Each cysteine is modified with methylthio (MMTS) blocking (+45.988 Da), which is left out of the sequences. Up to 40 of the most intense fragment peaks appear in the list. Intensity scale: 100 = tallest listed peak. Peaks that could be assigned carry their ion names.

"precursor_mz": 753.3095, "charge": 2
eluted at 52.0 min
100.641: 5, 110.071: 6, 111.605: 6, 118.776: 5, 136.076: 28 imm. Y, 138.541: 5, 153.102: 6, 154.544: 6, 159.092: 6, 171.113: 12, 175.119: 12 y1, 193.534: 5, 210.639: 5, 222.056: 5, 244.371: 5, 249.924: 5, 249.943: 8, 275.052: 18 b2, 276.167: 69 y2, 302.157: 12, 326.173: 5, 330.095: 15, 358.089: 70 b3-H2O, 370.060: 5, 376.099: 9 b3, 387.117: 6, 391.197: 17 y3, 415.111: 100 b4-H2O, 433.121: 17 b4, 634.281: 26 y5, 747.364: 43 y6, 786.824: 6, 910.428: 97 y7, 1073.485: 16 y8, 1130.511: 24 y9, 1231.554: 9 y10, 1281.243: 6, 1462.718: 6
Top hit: [Formyl]-CPTGYYLNEDTR (prob. 0.90)
Chemical formula: C63H92N16O23S2; Calculated monoisotopic mass: 1504.5963 Da; Mass error: +5.4 ppm; Cleavages seen: 9 of 11; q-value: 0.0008; Protein: Fibrillin-1 (Fbn1, Q61554); Position in protein: 1635-1646; Protein's organism: Mus musculus

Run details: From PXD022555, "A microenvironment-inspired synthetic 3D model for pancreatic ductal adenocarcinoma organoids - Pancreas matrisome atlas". The sample derives from Mus musculus. Experimental condition: strain: C57BL/6; material: pancreas; health: normal; extract: extracellular matrix proteins. The protease used was trypsin. For these measurements the instrument was Q Exactive HF-X.